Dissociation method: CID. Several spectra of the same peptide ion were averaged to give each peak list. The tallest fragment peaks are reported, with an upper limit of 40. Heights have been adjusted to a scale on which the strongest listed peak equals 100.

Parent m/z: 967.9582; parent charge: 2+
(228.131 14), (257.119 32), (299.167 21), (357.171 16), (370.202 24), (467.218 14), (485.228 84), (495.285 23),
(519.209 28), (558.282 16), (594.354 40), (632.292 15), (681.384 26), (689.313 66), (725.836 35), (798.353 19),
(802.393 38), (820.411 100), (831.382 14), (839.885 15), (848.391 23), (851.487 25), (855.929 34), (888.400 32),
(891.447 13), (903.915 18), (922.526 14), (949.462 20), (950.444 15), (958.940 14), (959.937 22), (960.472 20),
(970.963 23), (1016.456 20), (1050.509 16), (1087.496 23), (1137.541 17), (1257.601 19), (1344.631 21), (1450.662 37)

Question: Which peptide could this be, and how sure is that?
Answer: GAQLDPSESTFLGLDDNR [99%]

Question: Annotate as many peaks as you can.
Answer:
m/z 519.209: y4
m/z 632.292: y5
m/z 689.313: y6
m/z 802.393: y7
m/z 949.462: y8
m/z 1050.509: y9
m/z 1137.541: y10
m/z 1450.662: y13
m/z 725.836: y13^2
m/z 839.885: y15^2
m/z 903.915: y16^2
m/z 257.119: b3
m/z 370.202: b4
m/z 485.228: b5
m/z 798.353: b8
m/z 831.382: y15-NH3^2
m/z 467.218: b5-H2O
m/z 958.940: precursor-H2O^2
m/z 357.171: QLD internal

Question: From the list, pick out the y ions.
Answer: y4, y5, y6, y7, y8, y9, y10, y13, y15 and y16.

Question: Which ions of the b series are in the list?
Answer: b3, b4, b5 and b8.

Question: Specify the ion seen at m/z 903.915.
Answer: The identity of the m/z 903.915 peak is y16^2: the last 16 residues (QLDPSESTFLGLDDNR), charge 2+.